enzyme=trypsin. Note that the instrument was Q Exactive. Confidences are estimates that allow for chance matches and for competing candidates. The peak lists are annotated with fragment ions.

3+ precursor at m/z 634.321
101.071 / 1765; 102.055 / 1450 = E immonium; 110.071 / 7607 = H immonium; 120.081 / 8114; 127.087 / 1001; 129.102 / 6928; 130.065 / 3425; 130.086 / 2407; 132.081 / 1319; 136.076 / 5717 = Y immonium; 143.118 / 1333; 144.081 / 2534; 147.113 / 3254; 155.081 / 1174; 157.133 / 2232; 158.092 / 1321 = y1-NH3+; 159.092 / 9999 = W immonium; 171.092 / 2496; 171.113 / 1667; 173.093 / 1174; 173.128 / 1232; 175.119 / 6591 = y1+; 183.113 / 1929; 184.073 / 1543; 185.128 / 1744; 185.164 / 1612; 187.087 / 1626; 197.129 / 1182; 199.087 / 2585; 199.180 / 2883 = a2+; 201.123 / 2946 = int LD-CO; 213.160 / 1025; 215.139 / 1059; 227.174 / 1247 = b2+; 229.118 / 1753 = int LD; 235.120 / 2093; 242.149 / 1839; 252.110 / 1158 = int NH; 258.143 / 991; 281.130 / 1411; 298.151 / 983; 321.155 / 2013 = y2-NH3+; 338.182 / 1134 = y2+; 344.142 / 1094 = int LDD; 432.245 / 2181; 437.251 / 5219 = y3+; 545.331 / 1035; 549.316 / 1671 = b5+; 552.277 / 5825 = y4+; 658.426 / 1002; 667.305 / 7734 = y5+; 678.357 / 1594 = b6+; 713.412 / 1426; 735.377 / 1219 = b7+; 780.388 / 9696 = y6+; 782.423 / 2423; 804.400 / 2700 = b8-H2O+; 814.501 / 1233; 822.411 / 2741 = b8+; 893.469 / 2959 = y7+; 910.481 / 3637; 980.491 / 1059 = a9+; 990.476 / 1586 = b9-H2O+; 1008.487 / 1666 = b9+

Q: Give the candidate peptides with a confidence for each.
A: LINHAEGSWILDDVYR (confidence 99%)

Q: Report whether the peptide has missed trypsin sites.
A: No.

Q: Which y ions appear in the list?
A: y1, y2, y3, y4, y5, y6 and y7.

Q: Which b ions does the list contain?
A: b2, b5, b6, b7, b8 and b9.

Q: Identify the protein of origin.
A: Pumilio domain-containing protein (NCU09380, Q7SCW4), residues 218 to 233.